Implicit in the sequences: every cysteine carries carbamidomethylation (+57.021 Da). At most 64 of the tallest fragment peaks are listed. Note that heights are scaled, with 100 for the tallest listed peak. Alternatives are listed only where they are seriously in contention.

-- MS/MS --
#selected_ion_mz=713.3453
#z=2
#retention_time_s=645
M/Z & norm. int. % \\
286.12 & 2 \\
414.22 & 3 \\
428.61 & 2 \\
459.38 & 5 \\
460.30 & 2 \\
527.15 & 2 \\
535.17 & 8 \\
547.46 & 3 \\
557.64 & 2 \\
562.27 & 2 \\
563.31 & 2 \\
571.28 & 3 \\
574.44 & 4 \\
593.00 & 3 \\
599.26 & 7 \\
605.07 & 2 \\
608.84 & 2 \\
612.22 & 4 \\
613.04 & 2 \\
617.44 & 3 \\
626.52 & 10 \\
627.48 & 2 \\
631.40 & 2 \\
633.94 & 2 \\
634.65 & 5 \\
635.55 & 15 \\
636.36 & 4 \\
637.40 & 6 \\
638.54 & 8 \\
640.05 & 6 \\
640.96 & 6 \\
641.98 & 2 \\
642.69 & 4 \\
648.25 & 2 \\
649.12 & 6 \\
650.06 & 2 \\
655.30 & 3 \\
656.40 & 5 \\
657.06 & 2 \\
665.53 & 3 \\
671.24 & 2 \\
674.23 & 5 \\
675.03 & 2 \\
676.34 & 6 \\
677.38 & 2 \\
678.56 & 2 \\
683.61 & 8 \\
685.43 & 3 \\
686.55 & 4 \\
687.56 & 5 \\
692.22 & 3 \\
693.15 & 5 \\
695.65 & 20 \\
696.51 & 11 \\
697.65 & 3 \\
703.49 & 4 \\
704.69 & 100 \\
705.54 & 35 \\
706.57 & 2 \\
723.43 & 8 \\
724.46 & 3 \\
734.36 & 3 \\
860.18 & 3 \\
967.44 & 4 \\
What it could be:
1. ERQPPDEDRQR (prob. 99%)
Share of listed intensity explained: 37% | Cleavages seen: 5 of 10 | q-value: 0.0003 | Protein: Transmembrane protein (TGRH88_023560, A0A7J6KA14) | Residues: 114-124 | Stretches of unproven order: E1-Q3, P4-D6, R9-Q10
Peak identities: 414.22 -> b3; 459.38 -> y3; 460.30 -> y3 isotope; 574.44 -> y4; 626.52 -> b10++; 685.43 -> y5-H2O; 703.49 -> y5; 704.69 -> parent-H2O++; 723.43 -> b6; 724.46 -> b6 isotope; 967.44 -> b8

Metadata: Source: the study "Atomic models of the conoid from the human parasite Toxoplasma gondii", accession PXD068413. Origin (species): Toxoplasma gondii. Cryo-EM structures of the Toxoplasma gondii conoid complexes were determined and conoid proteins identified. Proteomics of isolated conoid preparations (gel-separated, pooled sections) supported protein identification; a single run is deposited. Proteolysis: trypsin. The instrument used was Orbitrap Eclipse. Fragments were measured at unit resolution, so match them within 0.5 m/z.